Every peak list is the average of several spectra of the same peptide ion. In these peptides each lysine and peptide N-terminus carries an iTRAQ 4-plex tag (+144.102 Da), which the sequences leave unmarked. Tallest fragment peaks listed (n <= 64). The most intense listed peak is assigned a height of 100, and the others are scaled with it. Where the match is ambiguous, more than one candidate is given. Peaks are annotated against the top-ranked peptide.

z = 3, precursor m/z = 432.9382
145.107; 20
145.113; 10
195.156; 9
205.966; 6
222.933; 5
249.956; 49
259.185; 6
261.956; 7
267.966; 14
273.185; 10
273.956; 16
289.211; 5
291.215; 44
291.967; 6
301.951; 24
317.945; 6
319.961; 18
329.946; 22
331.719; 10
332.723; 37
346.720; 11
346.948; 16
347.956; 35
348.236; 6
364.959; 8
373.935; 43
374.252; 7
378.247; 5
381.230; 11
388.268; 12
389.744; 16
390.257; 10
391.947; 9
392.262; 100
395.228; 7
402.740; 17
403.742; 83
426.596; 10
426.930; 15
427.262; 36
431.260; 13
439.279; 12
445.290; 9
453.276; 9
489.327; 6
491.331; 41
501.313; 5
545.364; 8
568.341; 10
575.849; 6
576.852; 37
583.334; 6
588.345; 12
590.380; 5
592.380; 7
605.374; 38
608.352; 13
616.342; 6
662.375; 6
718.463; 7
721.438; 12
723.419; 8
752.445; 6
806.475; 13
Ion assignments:
145.11	intact tag
273.19	b2²⁺
291.22	y1
346.72	b3²⁺
374.25	y2-H2O
392.26	y2
395.23	b4-NH3²⁺
403.74	b4²⁺
426.93	prec-H2O³⁺
427.26	prec-NH3³⁺
453.28	b5²⁺
491.33	y3
545.36	b2
588.35	y4-NH3
605.37	y4
752.45	y5
806.48	b4
Possible peptides:
  KQFNVTK (prob. 99%)
Formula: C51[13C]9H101N14[15N]3O14
Monoisotopic mass: 1295.7927 Da

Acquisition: Sample origin: Plasmodium falciparum. The method of fragmentation was HCD.